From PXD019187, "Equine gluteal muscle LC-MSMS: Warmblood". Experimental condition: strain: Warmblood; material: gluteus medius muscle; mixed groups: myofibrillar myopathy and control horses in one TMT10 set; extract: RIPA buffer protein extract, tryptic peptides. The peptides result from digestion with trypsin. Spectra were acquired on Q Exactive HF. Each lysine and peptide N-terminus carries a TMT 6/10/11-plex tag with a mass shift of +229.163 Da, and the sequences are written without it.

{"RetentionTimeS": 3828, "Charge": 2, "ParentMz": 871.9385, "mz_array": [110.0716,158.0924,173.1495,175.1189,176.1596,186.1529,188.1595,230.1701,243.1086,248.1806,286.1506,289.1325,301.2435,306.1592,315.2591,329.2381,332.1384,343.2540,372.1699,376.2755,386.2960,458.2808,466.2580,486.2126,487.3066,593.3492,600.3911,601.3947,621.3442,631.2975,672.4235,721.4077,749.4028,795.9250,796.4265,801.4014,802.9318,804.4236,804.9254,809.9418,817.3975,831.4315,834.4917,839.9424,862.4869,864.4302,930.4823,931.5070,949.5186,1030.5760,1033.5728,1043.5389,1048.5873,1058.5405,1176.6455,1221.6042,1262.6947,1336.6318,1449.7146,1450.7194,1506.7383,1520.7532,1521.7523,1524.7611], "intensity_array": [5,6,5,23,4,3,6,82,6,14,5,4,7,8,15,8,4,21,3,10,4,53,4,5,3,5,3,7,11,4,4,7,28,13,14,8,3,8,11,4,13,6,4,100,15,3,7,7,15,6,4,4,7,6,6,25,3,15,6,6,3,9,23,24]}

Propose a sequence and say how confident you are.
LDYQISVQNM(+15.99)MR, 98%

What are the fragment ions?
839.9424 (prec-CH4SO++), 230.1701 (intact tag), 458.2808 (b2+), 749.4028 (b4+), 1221.6042 (y10-CH4SO+), 175.1189 (y1+), 343.2540 (b1+), 315.2591 (a1+), 1336.6318 (y11-CH4SO+), 949.5186 (b6+), 862.4869 (b5+), 817.3975 (y7-CH4SO+), 621.3442 (b3+), 306.1592 (y2+), 721.4077 (a4+), 1048.5873 (b7+), 930.4823 (y8-CH4SO+), 931.5070 (b6-H2O+), 1058.5405 (y9-CH4SO+), 1176.6455 (b8+), 1030.5760 (b7-H2O+), 158.0924 (y1-NH3+), 593.3492 (a3+), 289.1325 (y2-NH3+), 834.4917 (a5+), 631.2975 (y5-CH4SO+)

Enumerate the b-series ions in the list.
b1, b2, b3, b4, b5, b6, b7 and b8.

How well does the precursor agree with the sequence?
Theoretical m/z 871.9420; mass error -4.0 ppm.